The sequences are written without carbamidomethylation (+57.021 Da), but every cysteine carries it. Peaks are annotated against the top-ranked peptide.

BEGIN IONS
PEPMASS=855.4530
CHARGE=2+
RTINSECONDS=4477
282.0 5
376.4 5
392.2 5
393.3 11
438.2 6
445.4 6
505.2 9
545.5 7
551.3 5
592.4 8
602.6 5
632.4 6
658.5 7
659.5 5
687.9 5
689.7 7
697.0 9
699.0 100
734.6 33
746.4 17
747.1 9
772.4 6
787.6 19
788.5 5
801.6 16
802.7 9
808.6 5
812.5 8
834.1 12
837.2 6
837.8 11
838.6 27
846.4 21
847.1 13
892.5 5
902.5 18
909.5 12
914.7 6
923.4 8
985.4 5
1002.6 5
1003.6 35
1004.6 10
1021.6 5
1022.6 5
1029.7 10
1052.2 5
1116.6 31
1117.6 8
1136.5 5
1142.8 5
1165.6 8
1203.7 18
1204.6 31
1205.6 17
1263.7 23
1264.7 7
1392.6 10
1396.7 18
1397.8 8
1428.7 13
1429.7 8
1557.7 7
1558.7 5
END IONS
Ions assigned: 282.0 y2, 545.5 y4, 658.5 y5, 787.6 y6, 902.5 y7, 1003.6 y8, 1116.6 y9, 1263.7 y10, 632.4 y10^2+, 1392.6 y11, 697.0 y11^2+, 746.4 y12^2+, 808.6 b7, 923.4 b8, 1165.6 b10, 1428.7 b12, 1557.7 b13, 393.3 y3-H2O, 985.4 y8-H2O, 687.9 y11-H2O^2+, 846.4 p-H2O^2+, 788.5 y6 M+1, 1004.6 y8 M+1, 1117.6 y9 M+1, 1264.7 y10 M+1, 1429.7 b12 M+1, 1558.7 b13 M+1
Match: AFVEFLTDEIK[Label:13C(6)]EEK[Label:13C(6)]
Confidence in the match: very strong, 99%
Modifications: a heavy SILAC label on K11 and a heavy SILAC label on K14
Molecular formula: C66[13C]12H120N16O26
Calculated monoisotopic mass: 1708.8962 Da
Bonds covered: 11 of 13
From protein: Complement component 1 Q subcomponent-binding protein, mitochondrial (C1qbp, O35658)
Precursor neutral mass: 1708.891 Da
Order not shown by the fragments: A1-F2, K11-E12

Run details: Species of origin: Mus musculus. Sample details: strain: TtT/GF; material: cultured cells; silac mix: vehicle (light) and TGFβ (heavy); fraction: fraction 3. Proteolytic enzyme: trypsin. Instrument for these spectra: LTQ Orbitrap. Fragment masses are of low resolution, good to about 0.5 m/z.